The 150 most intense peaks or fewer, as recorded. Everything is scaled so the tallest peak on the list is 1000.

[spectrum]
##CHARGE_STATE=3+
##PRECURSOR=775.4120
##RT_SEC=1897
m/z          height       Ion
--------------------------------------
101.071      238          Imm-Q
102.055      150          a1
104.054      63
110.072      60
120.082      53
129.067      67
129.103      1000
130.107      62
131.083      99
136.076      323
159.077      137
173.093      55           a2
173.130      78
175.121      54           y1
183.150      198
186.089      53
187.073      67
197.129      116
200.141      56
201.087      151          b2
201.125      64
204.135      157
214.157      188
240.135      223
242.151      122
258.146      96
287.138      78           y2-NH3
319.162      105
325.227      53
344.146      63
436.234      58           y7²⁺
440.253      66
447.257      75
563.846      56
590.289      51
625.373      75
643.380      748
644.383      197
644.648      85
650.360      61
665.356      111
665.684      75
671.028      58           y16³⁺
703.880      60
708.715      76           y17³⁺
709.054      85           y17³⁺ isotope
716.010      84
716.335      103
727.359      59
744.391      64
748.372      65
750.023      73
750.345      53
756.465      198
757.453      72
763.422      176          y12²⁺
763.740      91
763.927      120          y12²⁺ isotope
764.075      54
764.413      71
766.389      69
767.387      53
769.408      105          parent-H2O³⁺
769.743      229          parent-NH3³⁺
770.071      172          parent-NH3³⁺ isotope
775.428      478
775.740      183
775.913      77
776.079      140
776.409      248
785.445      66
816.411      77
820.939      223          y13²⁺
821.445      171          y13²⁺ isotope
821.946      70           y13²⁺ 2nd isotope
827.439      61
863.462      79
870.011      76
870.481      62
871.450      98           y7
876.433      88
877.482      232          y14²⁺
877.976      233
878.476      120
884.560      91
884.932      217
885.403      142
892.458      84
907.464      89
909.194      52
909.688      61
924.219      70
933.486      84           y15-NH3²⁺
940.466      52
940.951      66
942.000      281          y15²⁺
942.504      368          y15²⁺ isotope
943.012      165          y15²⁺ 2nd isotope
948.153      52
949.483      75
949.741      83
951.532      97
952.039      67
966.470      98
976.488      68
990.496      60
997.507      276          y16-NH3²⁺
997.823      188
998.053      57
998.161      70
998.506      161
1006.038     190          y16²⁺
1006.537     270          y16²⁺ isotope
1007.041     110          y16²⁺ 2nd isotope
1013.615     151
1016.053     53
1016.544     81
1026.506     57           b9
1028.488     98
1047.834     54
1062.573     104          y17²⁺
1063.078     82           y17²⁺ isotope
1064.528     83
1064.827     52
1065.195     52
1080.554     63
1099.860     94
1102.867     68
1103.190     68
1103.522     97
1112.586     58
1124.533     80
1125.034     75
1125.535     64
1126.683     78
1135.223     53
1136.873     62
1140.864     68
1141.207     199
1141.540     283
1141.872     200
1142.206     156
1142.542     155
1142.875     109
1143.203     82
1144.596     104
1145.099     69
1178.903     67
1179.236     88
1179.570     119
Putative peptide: EALQEIDQVKWIPAWGRER
Posterior probability: 0.99
Modified residues: none | Precursor mass error: +2.9 ppm | Share of listed intensity explained: 25% | Backbone bonds with an ion: 9 of 18 | Protein match: Isoleucine--tRNA ligase (ileS, A0A8S0W560) | Protein positions: 421-439 | Precursor neutral mass: 2323.214 Da

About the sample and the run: The biological material was derived from Acididesulfobacillus acetoxydans. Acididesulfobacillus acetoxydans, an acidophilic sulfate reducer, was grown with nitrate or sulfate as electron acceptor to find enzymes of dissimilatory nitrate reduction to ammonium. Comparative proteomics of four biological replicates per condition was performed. Recorded for this sample: strain: DSM 29876; material: cells; medium: anoxic basal medium with glycerol and yeast extract; time: mid-exponential phase; treatment: sulfate as electron acceptor (20 mM sulfate). Protein cleavage by trypsin. MS instrument: Orbitrap Exploris 480 | fragmentation: HCD.